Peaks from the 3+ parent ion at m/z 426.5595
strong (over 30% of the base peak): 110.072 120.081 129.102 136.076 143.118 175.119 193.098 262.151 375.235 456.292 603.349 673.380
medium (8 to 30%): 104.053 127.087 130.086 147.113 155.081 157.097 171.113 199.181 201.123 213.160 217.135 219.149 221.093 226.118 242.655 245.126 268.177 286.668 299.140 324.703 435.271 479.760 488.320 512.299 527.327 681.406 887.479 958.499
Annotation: 175.12 is y1, 435.27 is y3, 286.67 is y4++, 673.38 is y5, 887.48 is y7, 958.50 is y8, 479.76 is y8++, 157.10 is b2, 129.10 is a2, 193.10 is GY-CO internal, 201.12 is VT internal, 221.09 is GY internal, 110.07 is immonium H, 120.08 is immonium F, 136.08 is immonium Y
Likeliest peptide: VGYADVTHFIR (99%)
Modifications: none; Formula: C59H88N16O16; Calculated mass: 1276.6564 Da; Matched intensity: 49%; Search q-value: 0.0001; Protein match: Transcriptional regulator, AraC family (MXAN_0445, Q1DF58); Protein positions: 259-269; Organism: Myxococcus xanthus; Precursor neutral mass: 1276.657 Da; Order not shown by the fragments: V1-G2, D5-V6, F9-I10

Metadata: Sample: Myxococcus xanthus DK 1622. enzyme=trypsin. Data acquired on Q Exactive.